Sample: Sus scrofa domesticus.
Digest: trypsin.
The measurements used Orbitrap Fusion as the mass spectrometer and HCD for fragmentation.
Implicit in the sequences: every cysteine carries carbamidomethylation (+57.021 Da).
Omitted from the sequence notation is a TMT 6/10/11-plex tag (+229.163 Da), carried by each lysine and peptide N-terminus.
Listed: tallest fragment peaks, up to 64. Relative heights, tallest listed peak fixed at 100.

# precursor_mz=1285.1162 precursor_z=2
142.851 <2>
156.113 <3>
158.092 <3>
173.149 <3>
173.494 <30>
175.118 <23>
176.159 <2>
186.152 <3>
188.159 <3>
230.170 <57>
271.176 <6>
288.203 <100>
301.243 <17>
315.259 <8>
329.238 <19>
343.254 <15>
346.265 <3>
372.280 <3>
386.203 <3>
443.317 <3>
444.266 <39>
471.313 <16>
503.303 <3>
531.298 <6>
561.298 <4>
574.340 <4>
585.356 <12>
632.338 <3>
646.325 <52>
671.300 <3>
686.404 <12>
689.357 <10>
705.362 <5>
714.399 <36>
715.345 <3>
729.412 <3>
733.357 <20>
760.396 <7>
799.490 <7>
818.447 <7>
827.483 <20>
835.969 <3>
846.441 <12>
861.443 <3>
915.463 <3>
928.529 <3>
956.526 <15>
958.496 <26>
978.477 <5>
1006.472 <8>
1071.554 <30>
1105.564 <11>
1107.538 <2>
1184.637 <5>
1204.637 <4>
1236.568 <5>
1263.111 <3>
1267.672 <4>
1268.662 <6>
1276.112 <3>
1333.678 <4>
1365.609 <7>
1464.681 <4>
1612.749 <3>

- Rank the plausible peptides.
  VDSDSLCTEEVFPTAGAGTDLR (confidence 0.99)

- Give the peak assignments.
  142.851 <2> [n/a]
156.113 <3> [n/a]
158.092 <3> [y1-NH3+]
173.149 <3> [n/a]
173.494 <30> [n/a]
175.118 <23> [y1+]
176.159 <2> [n/a]
186.152 <3> [n/a]
188.159 <3> [n/a]
230.170 <57> [cleaved tag]
271.176 <6> [y2-NH3+]
288.203 <100> [y2+]
301.243 <17> [a1+]
315.259 <8> [n/a]
329.238 <19> [b1+]
343.254 <15> [n/a]
346.265 <3> [n/a]
372.280 <3> [n/a]
386.203 <3> [y3-NH3+]
443.317 <3> [n/a]
444.266 <39> [b2+]
471.313 <16> [n/a]
503.303 <3> [a3+]
531.298 <6> [b3+]
561.298 <4> [y5+]
574.340 <4> [n/a]
585.356 <12> [n/a]
632.338 <3> [y6+]
646.325 <52> [b4+]
671.300 <3> [n/a]
686.404 <12> [n/a]
689.357 <10> [y7+]
705.362 <5> [a5+]
714.399 <36> [n/a]
715.345 <3> [b5-H2O+]
729.412 <3> [n/a]
733.357 <20> [b5+]
760.396 <7> [y8+]
799.490 <7> [n/a]
818.447 <7> [a6+]
827.483 <20> [n/a]
835.969 <3> [n/a]
846.441 <12> [b6+]
861.443 <3> [y9+]
915.463 <3> [n/a]
928.529 <3> [n/a]
956.526 <15> [n/a]
958.496 <26> [y10+]
978.477 <5> [a7+]
1006.472 <8> [b7+]
1071.554 <30> [n/a]
1105.564 <11> [y11+]
1107.538 <2> [n/a]
1184.637 <5> [n/a]
1204.637 <4> [y12+]
1236.568 <5> [b9+]
1263.111 <3> [n/a]
1267.672 <4> [n/a]
1268.662 <6> [n/a]
1276.112 <3> [precursor-H2O++]
1333.678 <4> [y13+]
1365.609 <7> [b10+]
1464.681 <4> [b11+]
1612.749 <3> [n/a]

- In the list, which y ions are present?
  y1, y2, y5, y6, y7, y8, y9, y10, y11, y12 and y13.

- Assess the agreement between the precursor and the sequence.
  Error in ppm: -1.5 (calculated m/z 1285.1181).

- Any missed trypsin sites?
  No missed sites.

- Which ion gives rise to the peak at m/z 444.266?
  Ion: b2+. m/z: 444.266. Corresponds to the first 2 residues (VD), charge 1+.